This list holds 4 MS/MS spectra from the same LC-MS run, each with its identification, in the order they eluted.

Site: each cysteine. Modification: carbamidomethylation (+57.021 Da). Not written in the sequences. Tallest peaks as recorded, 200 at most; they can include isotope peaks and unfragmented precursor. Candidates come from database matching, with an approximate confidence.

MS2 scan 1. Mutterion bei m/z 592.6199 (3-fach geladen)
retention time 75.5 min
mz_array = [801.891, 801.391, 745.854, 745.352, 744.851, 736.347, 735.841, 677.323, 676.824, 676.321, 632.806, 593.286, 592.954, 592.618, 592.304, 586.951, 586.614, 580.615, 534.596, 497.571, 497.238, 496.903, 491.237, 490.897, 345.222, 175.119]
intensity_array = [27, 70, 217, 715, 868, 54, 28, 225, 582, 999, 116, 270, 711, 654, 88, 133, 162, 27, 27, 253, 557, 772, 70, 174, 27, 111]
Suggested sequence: SSIHSYRGPGMEEGLR - fairly high
Bonds covered: 6 of 15; Protein: 2-dehydro-3-deoxyphosphooctonate aldolase 2 (kdsA2, Q88LX0)
Fragment annotation:
  175.119 y1
  345.222 y3
  632.806 y11++
  676.321 y12++
  744.851 y13++
  496.903 y13+++
  801.391 y14++
  534.596 y14+++
  735.841 y13-H2O++
  586.614 parent-H2O+++
  592.618 parent+++
  497.238 y13+++ isotope
  497.571 y13+++ 2nd isotope
  586.951 parent-H2O+++ isotope
  592.954 parent+++ isotope
  593.286 parent+++ 2nd isotope
  676.824 y12++ isotope
  677.323 y12++ 2nd isotope
  745.352 y13++ isotope
  745.854 y13++ 2nd isotope
  801.891 y14++ isotope

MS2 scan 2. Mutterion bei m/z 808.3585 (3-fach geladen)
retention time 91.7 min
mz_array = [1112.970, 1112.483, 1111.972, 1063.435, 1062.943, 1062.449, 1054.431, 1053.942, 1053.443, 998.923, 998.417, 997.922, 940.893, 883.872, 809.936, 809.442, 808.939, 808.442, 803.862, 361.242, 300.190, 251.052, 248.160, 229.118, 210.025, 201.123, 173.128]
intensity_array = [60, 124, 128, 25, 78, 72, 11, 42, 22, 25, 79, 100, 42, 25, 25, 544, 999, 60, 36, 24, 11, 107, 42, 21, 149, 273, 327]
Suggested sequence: TVVENNCSCGSEHETMQVLTK - fairly high
Bonds covered: 8 of 20; Protein: Carbonic anhydrase (cynT, Q88RM9)
Fragment annotation:
  248.160 y2
  361.242 y3
  803.862 y14++
  883.872 y15++
  940.893 y16++
  997.922 y17++
  1062.449 y18++
  1111.972 y19++
  201.123 b2
  300.190 b3
  1053.443 y18-H2O++
  1053.942 y18-NH3++
  173.128 a2
  229.118 internal VE
  998.417 y17++ isotope
  998.923 y17++ 2nd isotope
  1062.943 y18++ isotope
  1063.435 y18++ 2nd isotope
  1112.483 y19++ isotope

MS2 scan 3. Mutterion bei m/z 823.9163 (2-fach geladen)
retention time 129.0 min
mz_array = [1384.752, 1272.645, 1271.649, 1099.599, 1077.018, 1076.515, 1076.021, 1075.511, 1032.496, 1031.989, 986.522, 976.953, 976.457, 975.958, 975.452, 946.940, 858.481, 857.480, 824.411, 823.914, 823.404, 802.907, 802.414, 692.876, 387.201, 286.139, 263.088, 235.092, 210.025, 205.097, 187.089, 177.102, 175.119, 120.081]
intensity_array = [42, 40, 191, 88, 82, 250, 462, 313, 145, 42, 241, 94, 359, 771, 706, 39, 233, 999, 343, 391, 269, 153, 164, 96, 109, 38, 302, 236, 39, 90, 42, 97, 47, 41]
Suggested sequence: MMLGDLEPTAGKVER - fairly high
Bonds covered: 6 of 14; Protein: ATP-binding protein Uup (uup, Q88L06)
Fragment annotation:
  175.119 y1
  857.480 y8
  986.522 y9
  1099.599 y10
  1271.649 y12
  1384.752 y13
  692.876 y13++
  263.088 b2
  235.092 a2
  823.914 parent++
  286.139 internal LGD
  824.411 parent++ isotope
  858.481 y8 isotope
  1272.645 y12 isotope

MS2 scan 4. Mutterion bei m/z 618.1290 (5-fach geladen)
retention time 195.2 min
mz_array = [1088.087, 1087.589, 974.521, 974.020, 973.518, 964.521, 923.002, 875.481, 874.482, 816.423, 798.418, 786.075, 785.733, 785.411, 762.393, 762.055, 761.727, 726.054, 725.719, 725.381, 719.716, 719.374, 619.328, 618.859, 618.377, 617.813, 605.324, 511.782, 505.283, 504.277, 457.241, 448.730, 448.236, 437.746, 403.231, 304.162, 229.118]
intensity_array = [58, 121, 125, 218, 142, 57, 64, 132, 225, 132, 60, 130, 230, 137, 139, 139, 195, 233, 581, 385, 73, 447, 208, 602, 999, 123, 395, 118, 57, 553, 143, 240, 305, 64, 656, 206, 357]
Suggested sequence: DITDLADKLLHNPERIEVTPPNTTVER - fairly high
Bonds covered: 9 of 26; Protein: ATP-dependent RNA helicase RhlE (rhlE, Q88D48)
Fragment annotation:
  304.162 y2
  403.231 y3
  504.277 y4
  605.324 y5
  719.374 y6
  816.423 y7
  457.241 y8++
  229.118 b2
  923.002 b16++
  1087.589 b19++
  725.381 b19+++
  798.418 y7-H2O
  448.236 y8-H2O++
  448.730 y8-NH3++
  505.283 y4 isotope
  725.719 b19+++ isotope
  726.054 b19+++ 2nd isotope
  1088.087 b19++ isotope

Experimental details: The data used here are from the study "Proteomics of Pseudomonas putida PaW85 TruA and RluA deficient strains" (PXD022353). The sample analysed here came from Pseudomonas putida KT2440. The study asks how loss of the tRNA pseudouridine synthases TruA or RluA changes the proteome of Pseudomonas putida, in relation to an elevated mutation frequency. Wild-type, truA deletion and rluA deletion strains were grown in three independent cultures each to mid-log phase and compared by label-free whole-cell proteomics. Sample conditions: strain: PaW85 (KT2440 isogenic); material: whole cells; genotype: rluA deletion; medium: M9 glucose + casamino acids; time: mid-log phase. Digestion: trypsin. Measured on LTQ Orbitrap XL.